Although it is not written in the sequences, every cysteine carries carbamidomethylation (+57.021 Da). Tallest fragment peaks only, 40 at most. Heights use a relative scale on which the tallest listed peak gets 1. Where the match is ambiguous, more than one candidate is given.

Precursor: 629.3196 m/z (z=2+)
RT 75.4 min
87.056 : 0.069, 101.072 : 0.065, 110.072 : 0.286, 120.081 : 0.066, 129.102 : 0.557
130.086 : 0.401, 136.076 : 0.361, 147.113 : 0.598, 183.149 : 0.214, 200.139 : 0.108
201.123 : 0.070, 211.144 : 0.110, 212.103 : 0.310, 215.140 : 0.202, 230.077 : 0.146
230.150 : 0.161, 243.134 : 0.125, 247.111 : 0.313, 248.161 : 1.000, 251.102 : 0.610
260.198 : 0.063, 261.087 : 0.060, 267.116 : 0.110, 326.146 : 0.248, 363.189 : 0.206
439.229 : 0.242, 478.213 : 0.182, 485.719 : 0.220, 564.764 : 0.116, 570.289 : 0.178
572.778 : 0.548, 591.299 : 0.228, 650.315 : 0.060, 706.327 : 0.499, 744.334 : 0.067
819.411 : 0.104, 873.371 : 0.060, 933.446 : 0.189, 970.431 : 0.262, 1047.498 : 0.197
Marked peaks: y_1 147.11; y_2 248.16; y_3 363.19; y_4 478.21; y_5 591.30; y_6 706.33; y_7 819.41; y_8 933.45; y_9 1047.50; y_10²⁺ 572.78; b_2 211.14; b_4 439.23; y_1-H2O 129.10; y_1-NH3 130.09; y_2-H2O 230.15; b_6-NH3 650.32; a_2 183.15; int PN 212.10; int PNN 326.15; imm. N 87.06
Call: LPNNIDIDDTK, very strong, 99%
PTMs: none
Theoretical neutral mass: 1256.6248 Da
Matched intensity: 64%
Bonds covered: 10 of 10
Observed mass: 1256.625 Da

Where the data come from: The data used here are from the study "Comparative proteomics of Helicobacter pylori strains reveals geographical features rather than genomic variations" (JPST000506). Sample details: organism: Helicobacter pylori. Protein digestion was performed with trypsin.